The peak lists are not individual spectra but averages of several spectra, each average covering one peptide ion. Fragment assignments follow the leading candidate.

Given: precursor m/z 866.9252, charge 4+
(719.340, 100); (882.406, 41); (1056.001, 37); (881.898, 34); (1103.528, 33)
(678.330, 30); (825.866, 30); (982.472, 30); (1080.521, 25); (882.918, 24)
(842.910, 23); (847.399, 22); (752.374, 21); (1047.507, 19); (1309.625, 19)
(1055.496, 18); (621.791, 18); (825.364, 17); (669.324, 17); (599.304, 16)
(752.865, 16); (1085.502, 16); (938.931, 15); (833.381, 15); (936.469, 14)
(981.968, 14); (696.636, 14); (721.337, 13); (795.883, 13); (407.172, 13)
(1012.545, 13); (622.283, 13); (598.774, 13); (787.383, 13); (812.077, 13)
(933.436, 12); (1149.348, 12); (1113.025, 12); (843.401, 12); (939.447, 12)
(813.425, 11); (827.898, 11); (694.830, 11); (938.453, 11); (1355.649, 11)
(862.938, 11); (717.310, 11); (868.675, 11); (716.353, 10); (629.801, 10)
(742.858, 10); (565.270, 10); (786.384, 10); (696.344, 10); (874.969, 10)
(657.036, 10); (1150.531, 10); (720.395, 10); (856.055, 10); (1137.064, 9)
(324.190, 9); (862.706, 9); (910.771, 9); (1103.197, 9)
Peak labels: 565.270 (y4); 621.791 (b12(2+)); 622.283 (y5); 669.324 (b13-H2O(2+)); 678.330 (b13(2+)); 694.830 (y12-NH3(2+)); 719.340 (y6); 742.858 (b14-H2O(2+)); 786.384 (b15-H2O(2+)); 825.364 (y14(2+)); 825.866 (y14(2+) M+1); 842.910 (b16-H2O(2+)); 843.401 (b16-NH3(2+)); 847.399 (y7); 881.898 (y15(2+)); 882.406 (y15(2+) M+1); 882.918 (y15(2+) M+2); 938.453 (y16(2+)); 981.968 (y17(2+)); 982.472 (y17(2+) M+1); 1047.507 (y9); 1055.496 (y18(2+)); 1056.001 (y18(2+) M+1); 1103.528 (y19-NH3(2+)); 1309.625 (b24(2+)); 1355.649 (b13)
Candidate: GTPMRPGPVDAYLFSLIDEDDKSIQPGNFER
Certainty: 90%
Modified residues: none; Molecular formula: C153H234N40O50S; Theoretical neutral mass: 3463.6718 Da; Explained intensity: 57%; Cleavages seen: 11 of 30; Residues the ladder does not order: G1-Y12, D18-K22, S23-I24, N28-R31

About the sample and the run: Sample: Zea mays. Spectra were acquired by CID fragmentation.